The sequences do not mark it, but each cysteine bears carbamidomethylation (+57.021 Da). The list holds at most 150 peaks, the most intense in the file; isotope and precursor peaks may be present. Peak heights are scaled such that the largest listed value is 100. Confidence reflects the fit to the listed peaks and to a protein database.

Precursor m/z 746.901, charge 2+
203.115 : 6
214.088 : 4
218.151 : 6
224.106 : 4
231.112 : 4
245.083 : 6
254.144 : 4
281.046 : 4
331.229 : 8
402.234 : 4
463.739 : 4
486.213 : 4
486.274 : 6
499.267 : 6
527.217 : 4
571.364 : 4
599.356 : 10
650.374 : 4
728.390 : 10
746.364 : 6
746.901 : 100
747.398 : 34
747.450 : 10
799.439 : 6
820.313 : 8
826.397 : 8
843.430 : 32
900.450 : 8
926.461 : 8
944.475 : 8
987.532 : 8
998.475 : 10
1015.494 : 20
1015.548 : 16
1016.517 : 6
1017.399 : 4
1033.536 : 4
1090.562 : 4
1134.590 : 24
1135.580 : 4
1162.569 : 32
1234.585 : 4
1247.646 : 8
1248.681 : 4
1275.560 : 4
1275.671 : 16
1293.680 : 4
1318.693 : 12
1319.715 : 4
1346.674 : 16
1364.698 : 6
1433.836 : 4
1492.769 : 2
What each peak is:
  746.901 precursor++
  747.398 precursor++ 13C
  1162.569 b10
  843.430 b7
  1015.494 b9
  1346.674 b12
  1275.671 b11
  1318.693 y12-H2O
  599.356 b5
  728.390 b6
  998.475 b9-NH3
  926.461 b8-H2O
  331.229 y3
  826.397 b7-NH3
  944.475 b8
  486.274 b4
  218.151 y2
  650.374 y6
  463.739 b8-H2O++
Ranked matches:
* RISEIEDTAFLAK (confidence 99%)
PTMs: none
Formula: C66H109N17O22
Explained intensity: 63%
Bonds covered: 9 of 12
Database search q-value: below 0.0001
From protein: Erlin-1 (A0A8C7VF43)
Protein positions: 243-255
Protein's organism: Oncorhynchus mykiss
Precursor neutral mass: 1491.787 Da
Residues whose order the peaks leave open: R1-E4

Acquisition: The sample was taken from Oncorhynchus mykiss. Recorded for this sample: material: posterior intestinal mucosa; treatment: Yersinia ruckeri biotype 1 (CSF007-82) bath exposure; time: 3 days post exposure; extract: FASP tryptic digest. Proteolysis was carried out with trypsin. The measurements were made on TripleTOF 5600.